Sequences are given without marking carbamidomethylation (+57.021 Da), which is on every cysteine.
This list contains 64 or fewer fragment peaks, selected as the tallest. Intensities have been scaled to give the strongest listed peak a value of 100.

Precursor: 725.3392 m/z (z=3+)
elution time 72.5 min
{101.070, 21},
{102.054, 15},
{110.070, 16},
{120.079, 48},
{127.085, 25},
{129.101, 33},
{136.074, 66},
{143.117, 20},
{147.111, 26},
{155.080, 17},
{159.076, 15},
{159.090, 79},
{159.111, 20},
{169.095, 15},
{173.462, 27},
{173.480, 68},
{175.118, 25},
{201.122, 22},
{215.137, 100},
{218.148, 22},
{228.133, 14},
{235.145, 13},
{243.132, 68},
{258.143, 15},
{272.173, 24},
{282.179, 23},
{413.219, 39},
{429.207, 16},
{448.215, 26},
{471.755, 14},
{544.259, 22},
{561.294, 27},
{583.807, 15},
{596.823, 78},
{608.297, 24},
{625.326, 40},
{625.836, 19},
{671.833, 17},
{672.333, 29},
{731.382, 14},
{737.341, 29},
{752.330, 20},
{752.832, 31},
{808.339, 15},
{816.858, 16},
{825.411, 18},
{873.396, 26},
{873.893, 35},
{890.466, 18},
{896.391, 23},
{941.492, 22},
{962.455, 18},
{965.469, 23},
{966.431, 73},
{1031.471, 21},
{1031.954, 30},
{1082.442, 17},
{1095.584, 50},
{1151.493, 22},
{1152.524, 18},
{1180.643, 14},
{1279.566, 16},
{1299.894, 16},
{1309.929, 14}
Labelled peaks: 147.11 is y1 +K, 218.15 is y2 +A, 608.30 is y5 +DFQ, 737.34 is y6 +E, 1279.57 is y11, 752.33 is y13++ +SH, 816.86 is y14++ +E, 873.40 is y15++ +L, 966.43 is y16++ +W, 243.13 is b2 +IE, 429.21 is b3 +W, 448.22 is b7++, 129.10 is y1-H2O, 201.12 is y2-NH3, 808.34 is y14-NH3++, 215.14 is a2, 101.07 is imm(Q), 102.05 is imm(E), 110.07 is imm(H), 120.08 is imm(F), 159.09 is imm(W), 752.83 is y13++ 13C, 873.89 is y15++ 13C
Interpretation: IEWLESHQDADLEDFQAK
Confidence: 0.99
Modified residues: none
Chemical formula: C96H140N24O34
Monoisotopic mass: 2172.9964 Da
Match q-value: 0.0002

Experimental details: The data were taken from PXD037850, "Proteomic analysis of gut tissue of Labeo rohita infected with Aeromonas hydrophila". Taxon: Labeo rohita. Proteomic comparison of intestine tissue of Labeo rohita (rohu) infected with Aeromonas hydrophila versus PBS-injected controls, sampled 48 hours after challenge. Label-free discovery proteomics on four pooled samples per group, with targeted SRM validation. The proteins were cleaved with trypsin. Which instrument and fragmentation? Orbitrap Fusion and HCD.